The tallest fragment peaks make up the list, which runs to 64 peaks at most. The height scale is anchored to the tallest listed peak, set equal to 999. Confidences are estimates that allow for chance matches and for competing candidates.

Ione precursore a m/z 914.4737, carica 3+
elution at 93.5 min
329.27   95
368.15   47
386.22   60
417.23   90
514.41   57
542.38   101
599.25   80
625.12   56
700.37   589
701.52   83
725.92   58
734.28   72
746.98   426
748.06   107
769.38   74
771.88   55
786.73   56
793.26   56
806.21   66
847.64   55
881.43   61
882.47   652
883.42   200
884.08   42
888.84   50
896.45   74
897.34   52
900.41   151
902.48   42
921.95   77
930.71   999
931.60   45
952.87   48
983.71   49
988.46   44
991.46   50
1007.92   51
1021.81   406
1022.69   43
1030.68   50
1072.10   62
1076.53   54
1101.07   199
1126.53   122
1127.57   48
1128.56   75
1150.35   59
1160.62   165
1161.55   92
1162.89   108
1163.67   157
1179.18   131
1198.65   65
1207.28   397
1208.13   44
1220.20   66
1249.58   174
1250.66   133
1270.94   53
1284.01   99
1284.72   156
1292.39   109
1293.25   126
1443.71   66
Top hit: (+229.16)-VGGVGPADTHEPLRPEAEPGELER
Confidence: 99%
Modified residues: a TMT 6/10/11-plex tag on the N-terminus
Calculated mass: 2740.3983 Da
Matched intensity: 61%
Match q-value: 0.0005
Neutral mass: 2740.399 Da
Residues the ladder does not order: P6-D8, T9-E11, P12-R14, P15-E16, A17-E18, P19-E21, L22-E23
Explained peaks: {"y16^2+": 930.71, "b8": 882.47, "y6": 700.37, "y13^2+": 746.98, "b18^2+": 1021.81, "y23^2+": 1207.28, "b11": 1249.58, "y8": 900.41, "b11 isotope": 1250.66, "y10": 1126.53, "b21^2+": 1162.89, "b4": 542.38, "b23^2+": 1284.01, "b1": 329.27, "y3": 417.23, "y6 isotope": 701.52, "b5": 599.25, "y19^2+": 1072.10, "b2": 386.22, "y21^2+": 1150.35, "y10 isotope": 1127.57, "b2-H2O": 368.15}

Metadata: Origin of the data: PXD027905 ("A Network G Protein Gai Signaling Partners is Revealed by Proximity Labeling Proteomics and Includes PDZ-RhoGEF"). The biological material was derived from Homo sapiens. Proteolysis was carried out with trypsin. Tandem mass spectra were obtained on Orbitrap Fusion by means of CID fragmentation. Fragment tolerance: 0.5 m/z.